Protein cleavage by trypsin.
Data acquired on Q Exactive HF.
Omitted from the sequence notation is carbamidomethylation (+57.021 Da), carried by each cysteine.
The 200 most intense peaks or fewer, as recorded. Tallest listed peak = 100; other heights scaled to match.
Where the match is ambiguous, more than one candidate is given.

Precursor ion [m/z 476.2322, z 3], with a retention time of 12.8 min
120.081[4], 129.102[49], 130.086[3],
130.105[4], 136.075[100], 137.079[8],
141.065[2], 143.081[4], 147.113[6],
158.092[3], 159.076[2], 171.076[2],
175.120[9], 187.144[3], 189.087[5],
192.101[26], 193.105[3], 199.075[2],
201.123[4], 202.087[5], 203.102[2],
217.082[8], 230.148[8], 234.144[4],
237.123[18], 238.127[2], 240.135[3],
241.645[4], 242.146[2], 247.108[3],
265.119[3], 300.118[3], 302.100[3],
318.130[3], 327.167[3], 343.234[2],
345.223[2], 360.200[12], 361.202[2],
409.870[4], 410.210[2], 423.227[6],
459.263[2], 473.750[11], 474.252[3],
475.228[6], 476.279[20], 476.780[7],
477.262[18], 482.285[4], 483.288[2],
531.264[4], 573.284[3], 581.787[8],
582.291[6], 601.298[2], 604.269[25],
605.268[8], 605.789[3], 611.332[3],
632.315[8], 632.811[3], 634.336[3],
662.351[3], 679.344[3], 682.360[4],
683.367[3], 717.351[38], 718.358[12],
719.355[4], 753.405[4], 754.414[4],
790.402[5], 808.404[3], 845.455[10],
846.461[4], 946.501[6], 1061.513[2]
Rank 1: YTTDTKIEDNAR
Estimated confidence: 0.99
Mods: none | Formula: C59H95N17O24 | Precursor error: +0.8 ppm | Matched intensity: 59% | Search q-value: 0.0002 | Neutral mass: 1425.675 Da
Matched peaks: 175.120 y1, 360.200 y3, 604.269 y5, 717.351 y6, 845.455 y7, 423.227 y7^2+, 946.501 y8, 473.750 y8^2+, 1061.513 y9, 531.264 y9^2+, 581.787 y10^2+, 632.315 y11^2+, 265.119 b2, 158.092 y1-NH3, 573.284 y10-NH3^2+, 247.108 b2-H2O, 237.123 a2, 189.087 internal TD-CO, 203.102 internal TT, 217.082 internal TD, 230.148 internal TK, 300.118 internal TTD-H2O, 318.130 internal TTD, 343.234 internal TKI, 136.075 immonium Y, 137.079 immonium Y isotope, 238.127 a2 isotope, 361.202 y3 isotope, 474.252 y8^2+ isotope, 582.291 y10^2+ isotope, 605.268 y5 isotope, 632.811 y11^2+ isotope, 718.358 y6 isotope, 719.355 y6 2nd isotope, 846.461 y7 isotope
Looks chimeric with: EKGEDIAAEHGIR, 3+, precursor 475.58. Ions: 345.223 y3, 482.285 y4, 682.360 y6, 753.405 y7